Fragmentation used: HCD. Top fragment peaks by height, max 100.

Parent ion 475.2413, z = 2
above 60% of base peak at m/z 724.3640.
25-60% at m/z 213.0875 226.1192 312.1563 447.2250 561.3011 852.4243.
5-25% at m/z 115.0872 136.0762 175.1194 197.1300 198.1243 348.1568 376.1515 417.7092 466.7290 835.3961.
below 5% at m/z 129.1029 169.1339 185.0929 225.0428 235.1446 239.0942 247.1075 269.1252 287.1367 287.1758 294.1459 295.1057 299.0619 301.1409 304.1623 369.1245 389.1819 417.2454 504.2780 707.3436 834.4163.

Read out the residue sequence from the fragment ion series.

Given a precursor m/z of 475.2413 and a charge of 2+, the neutral mass equals 948.468 Da.

y series, read from the C-terminus, beginning at water plus a proton (19.018):
y1 175.1194: +156.1016 = R
y2 304.1623: +129.0429 = E
y3 417.2454: +113.0831 = L/I
y4 504.2780: +87.0326 = S
y5 561.3011: +57.0231 = G
y6 724.3640: +163.0629 = Y
y7 852.4243: +128.0603 = Q
Remainder from the last y ion to MH+: 97.05 = P

Stepping through the b ions from the N-terminus, beginning from a proton (1.007):
b2 226.1192: +225.1119 = a gap (could be P + Q, in either order)
b3 389.1819: +163.0627 = Y

Matched peptide: PQYGSLER. Calculated mass: 948.466 Da. Caveat: nothing in these steps tells L from I.

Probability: 99%
Interpreted peaks: immonium Y at 136.0762; y1 at 175.1194; a2 at 198.1243; b2 at 226.1192; y2-NH3 at 287.1367; y2 at 304.1623; b3 at 389.1819; y3 at 417.2454; y7-H2O++ at 417.7092; prec-NH3++ at 466.7290; y4 at 504.2780; y5 at 561.3011; y6-NH3 at 707.3436; y6 at 724.3640; y7-H2O at 834.4163; y7-NH3 at 835.3961; y7 at 852.4243